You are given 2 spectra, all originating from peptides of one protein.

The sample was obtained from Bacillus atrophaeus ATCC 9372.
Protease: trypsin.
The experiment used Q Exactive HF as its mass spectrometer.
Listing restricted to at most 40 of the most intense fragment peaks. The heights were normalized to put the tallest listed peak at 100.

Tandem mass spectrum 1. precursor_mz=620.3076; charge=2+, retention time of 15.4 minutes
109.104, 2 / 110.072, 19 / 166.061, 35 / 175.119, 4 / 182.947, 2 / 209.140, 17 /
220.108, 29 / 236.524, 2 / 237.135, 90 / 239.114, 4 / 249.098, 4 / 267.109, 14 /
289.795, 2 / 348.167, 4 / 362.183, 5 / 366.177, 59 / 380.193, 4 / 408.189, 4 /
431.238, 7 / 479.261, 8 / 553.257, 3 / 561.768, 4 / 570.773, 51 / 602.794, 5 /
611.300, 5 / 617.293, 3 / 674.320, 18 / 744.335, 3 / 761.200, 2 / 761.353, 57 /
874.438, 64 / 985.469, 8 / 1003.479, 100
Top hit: VHELSGGEQQR 99%
Labelled peaks:
175.119  y1
431.238  y3
674.320  y6
761.353  y7
874.438  y8
1003.479  y9
570.773  y10^2
237.135  b2
366.177  b3
479.261  b4
985.469  y9-H2O
561.768  y10-H2O^2
348.167  b3-H2O
209.140  a2
611.300  p-H2O^2
239.114  internal HE-CO
249.098  internal HE-H2O
267.109  internal HE
362.183  internal HEL-H2O
380.193  internal HEL
110.072  imm. H

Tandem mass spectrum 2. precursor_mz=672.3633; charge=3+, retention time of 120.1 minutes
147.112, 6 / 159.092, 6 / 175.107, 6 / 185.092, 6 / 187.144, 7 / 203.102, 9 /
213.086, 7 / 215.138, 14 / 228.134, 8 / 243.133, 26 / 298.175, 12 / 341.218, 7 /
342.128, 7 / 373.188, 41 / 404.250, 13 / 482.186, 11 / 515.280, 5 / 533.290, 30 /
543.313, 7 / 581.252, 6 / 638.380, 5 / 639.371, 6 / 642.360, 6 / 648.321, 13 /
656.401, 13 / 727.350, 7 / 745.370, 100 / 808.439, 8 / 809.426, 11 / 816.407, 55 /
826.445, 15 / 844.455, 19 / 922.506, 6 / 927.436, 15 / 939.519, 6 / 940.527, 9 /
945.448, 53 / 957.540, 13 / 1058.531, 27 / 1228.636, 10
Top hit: TTILNIMGILEAPDEGTVK 99%
Labelled peaks:
147.112  y1
404.250  y4
533.290  y5
648.321  y6
745.370  y7
373.188  y7^2
816.407  y8
945.448  y9
1058.531  y10
1228.636  y12
203.102  b2
543.313  b5
656.401  b6
844.455  b8
957.540  b9
515.280  y5-H2O
927.436  y9-H2O
185.092  b2-H2O
298.175  b3-H2O
638.380  b6-H2O
639.371  b6-NH3
826.445  b8-H2O
175.107  a2
187.144  internal TI-CO
213.086  internal PD
215.138  internal TI
228.134  internal LN
243.133  internal LE
341.218  internal ILN
342.128  internal PDE

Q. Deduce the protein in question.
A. ABC transporter domain-containing protein (BATR1942_20275, A0ABM5M4A2).

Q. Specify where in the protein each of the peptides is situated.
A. TTILNIMGILEAPDEGTVK (44-62), VHELSGGEQQR (139-149).

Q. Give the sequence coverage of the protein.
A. 14% coverage, from 30 of 214 residues.